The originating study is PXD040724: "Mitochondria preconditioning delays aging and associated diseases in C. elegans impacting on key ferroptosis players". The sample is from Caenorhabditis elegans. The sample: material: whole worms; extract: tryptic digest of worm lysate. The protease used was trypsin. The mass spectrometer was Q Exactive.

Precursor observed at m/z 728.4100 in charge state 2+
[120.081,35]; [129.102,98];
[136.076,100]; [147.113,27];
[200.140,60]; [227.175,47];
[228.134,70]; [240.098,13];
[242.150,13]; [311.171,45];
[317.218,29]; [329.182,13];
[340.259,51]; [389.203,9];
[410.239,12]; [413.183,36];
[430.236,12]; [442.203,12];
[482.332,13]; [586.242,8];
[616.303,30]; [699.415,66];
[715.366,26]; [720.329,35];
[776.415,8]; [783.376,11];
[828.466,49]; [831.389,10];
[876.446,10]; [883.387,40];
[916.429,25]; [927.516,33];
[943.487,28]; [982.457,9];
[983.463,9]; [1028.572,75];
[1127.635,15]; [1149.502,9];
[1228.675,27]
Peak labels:
200.140  a2
228.134  b2
311.171  b3-H2O
329.182  b3
410.239  b4-H2O
699.415  y6
828.466  y7
927.516  y8
1028.572  y9
1127.635  y10
1228.675  y11
Sequence: NLTVTVEPNITVR
Conf.: high
Elemental formula: C63H110N18O21
Monoisotopic mass: 1454.8093 Da
Precursor mass error: -2.6 ppm
Explained intensity: 38%
Bond coverage: 6 of 12
Protein match: Delta(24)-sterol reductase (CELE_Y7A5A.1, Q9XVZ2)
Protein's organism: Caenorhabditis elegans